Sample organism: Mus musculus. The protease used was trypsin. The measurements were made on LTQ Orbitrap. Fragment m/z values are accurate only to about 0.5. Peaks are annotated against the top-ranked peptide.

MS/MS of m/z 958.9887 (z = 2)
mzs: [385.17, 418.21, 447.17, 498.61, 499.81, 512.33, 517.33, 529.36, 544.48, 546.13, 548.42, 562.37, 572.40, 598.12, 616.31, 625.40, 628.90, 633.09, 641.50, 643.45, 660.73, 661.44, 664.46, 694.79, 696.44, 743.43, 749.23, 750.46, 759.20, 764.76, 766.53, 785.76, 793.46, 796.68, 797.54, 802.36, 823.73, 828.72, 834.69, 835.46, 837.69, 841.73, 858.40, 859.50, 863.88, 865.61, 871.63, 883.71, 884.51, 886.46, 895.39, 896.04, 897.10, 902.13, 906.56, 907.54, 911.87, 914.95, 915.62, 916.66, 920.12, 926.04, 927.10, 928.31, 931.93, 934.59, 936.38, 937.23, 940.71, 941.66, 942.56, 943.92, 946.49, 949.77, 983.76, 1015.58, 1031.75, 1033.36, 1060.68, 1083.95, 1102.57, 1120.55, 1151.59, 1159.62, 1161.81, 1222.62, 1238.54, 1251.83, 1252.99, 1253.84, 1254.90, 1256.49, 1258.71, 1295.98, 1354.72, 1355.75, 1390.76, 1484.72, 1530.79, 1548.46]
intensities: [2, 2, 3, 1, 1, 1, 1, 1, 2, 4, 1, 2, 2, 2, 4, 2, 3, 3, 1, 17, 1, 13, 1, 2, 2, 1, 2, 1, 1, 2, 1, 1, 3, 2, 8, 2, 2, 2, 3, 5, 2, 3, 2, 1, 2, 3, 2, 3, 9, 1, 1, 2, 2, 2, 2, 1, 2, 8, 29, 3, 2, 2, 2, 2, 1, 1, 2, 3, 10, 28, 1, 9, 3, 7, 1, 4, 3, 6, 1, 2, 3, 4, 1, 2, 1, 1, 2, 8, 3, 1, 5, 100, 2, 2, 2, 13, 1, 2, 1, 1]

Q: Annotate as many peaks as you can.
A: y11++ (628.90), b6-H2O (643.45), b6 (661.44), y14++ (793.46), y7 (797.54), y8 (884.51), b9-H2O (1015.58), y9 (1031.75), b10-H2O (1102.57), b10 (1120.55), y11 (1256.49), y12 (1355.75), y13 (1484.72)

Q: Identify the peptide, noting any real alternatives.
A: FLATEVPQFSPSLMSEK[+6.0201]
Confidence: 99%

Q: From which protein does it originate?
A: Metal transporter CNNM4 (Cnnm4, Q69ZF7), residues 554 to 570.

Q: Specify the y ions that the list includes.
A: y7, y8, y9, y11, y12, y13 and y14.

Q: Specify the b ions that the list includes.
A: b6 and b10.

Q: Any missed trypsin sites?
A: No, none.